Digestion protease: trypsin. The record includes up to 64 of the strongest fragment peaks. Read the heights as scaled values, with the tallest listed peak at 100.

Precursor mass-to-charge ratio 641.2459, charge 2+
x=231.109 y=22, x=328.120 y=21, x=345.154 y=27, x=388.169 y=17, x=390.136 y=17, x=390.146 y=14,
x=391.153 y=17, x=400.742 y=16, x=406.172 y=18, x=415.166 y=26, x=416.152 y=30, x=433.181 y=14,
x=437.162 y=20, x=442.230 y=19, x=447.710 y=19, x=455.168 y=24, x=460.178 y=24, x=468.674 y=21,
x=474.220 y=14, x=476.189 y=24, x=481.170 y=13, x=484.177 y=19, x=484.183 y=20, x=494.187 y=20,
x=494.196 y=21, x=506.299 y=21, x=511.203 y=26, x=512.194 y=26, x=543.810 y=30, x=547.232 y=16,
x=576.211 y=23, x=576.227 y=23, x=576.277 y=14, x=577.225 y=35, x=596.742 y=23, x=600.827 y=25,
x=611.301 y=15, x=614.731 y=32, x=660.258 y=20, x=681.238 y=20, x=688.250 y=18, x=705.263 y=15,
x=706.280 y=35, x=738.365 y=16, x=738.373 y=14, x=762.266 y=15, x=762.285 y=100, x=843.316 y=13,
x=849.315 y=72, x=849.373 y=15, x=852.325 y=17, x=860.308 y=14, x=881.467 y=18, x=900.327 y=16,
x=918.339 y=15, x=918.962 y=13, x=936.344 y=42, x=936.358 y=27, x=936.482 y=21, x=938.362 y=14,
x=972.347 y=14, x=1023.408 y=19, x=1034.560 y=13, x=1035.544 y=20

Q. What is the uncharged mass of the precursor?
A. Applying (m/z − 1.00728) × 2 yields 1280.477 Da.

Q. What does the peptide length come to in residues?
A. The peptide is 10 residues long.

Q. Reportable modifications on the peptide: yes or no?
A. Yes. To report: cyclisation to pyroglutamate on the N-terminus and phosphorylation on Y9.

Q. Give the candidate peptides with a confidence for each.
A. (pyro)-QFSSSGEWY(ph)K - very strong, 99%

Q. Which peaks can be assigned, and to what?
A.
ion	m/z
y5	762.285
y6	849.315
y7	936.344
b7	706.280
b6	577.225
b4-NH3	416.152
y8++	512.194
b4-H2O	415.166
y3	576.227
a2	231.109
y7++	468.674
b7-H2O	688.250
y4	705.263
y7-H2O	918.339
y2	390.146

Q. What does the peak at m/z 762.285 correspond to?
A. Ion: y5. m/z: 762.285. Corresponds to the last 5 residues (GEWYK), charge 1+.